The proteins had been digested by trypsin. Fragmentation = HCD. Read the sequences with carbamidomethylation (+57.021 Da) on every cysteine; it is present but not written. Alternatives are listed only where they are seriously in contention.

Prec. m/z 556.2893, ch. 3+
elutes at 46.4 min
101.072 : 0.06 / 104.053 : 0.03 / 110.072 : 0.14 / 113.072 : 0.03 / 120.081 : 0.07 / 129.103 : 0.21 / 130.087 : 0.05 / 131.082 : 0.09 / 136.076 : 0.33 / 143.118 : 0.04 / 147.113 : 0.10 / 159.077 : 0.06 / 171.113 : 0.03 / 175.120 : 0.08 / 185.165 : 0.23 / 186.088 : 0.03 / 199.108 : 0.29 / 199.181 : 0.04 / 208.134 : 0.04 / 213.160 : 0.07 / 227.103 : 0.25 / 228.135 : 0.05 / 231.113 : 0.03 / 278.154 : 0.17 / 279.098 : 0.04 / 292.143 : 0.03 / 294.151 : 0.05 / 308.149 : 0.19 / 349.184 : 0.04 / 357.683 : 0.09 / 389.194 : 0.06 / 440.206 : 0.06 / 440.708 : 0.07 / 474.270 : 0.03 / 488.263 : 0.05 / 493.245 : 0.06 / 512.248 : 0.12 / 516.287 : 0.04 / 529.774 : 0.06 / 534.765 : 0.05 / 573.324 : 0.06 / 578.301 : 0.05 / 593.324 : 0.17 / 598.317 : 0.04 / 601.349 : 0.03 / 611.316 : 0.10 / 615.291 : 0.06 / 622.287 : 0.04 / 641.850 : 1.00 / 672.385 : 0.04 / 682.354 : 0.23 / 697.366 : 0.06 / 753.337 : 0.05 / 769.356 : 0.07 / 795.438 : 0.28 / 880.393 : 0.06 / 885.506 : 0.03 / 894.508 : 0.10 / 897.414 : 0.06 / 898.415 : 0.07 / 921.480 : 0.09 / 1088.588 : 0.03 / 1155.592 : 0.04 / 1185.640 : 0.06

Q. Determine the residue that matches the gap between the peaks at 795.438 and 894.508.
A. Spacing 99.070 -> valine (V), residue mass 99.068.

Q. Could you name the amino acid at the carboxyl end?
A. That is arginine (R).

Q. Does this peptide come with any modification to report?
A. The answer is no.

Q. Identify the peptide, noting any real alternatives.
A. ASPEPPGHVLAVYSSR (prob. 0.99)

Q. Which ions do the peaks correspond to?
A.
641.850,y12^2
136.076,Imm-Y
199.108,internal-PE-28
795.438,y7
227.103,internal-PE
682.354,y6
185.165,internal-VL-28
593.324,y11^2
110.072,Imm-H
512.248,y4
611.316,y5
894.508,y8
131.082,a2
175.120,y1
213.160,internal-VL
159.077,b2
697.366,y13-18^2
615.291,internal-PEPPGH
389.194,internal-PPGH
1185.640,y11
488.263,internal-PPGHV
228.135,a3
349.184,y3
143.118,internal-AV-28
516.287,y9^2
1088.588,y10
171.113,internal-AV
601.349,internal-PPGHVL
292.143,internal-PGH

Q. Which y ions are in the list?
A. y1, y3, y4, y5, y6, y7, y8, y9, y10, y11 and y12.